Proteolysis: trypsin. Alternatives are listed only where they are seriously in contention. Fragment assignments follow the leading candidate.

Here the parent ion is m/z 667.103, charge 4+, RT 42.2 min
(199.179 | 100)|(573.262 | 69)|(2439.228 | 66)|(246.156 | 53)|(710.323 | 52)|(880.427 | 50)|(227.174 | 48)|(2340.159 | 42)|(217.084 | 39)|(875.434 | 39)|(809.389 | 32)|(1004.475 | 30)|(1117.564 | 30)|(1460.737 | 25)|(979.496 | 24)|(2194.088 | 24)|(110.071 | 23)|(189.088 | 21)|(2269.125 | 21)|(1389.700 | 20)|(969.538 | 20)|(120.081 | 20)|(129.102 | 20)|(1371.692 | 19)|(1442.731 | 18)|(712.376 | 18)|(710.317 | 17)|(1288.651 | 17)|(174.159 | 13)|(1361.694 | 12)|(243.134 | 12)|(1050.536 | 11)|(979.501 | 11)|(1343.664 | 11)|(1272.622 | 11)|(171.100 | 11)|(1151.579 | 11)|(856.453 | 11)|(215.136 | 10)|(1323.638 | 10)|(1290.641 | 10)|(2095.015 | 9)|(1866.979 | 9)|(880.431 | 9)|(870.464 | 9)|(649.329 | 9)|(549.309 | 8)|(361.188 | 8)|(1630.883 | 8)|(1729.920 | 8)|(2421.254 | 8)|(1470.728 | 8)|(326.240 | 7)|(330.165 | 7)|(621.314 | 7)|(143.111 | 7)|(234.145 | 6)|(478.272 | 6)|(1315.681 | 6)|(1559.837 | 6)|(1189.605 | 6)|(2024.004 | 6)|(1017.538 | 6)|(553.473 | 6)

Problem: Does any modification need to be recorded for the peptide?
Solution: Negative.

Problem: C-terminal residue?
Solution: Residue: arginine (R).

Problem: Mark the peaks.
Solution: 246.156 [y2+]; 573.262 [y5+]; 710.323 [y6+]; 809.389 [y7+]; 880.427 [y8+]; 979.496 [y9+]; 1050.536 [y10+]; 1151.579 [y11+]; 1323.638 [y13+]; 2269.125 [y21+]; 2340.159 [y22+]; 2439.228 [y23+]; 227.174 [b2+]; 326.240 [b3+]; 969.538 [b19-H2O++]; 199.179 [a2+]; 189.088 [DT-CO internal]; 217.084 [DT internal]; 110.071 [imm. H]; 120.081 [imm. F]

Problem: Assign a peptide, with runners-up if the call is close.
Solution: LIVATTRPETIFGDTAVAVHPDDAR
Match confidence: 99%

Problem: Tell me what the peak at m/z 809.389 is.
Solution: The signal at m/z 809.389 corresponds to y7+, namely the last 7 residues (VHPDDAR), charge 1+.

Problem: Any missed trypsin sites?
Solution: There are none.

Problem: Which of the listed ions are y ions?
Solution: y2, y5, y6, y7, y8, y9, y10, y11, y13, y21, y22 and y23.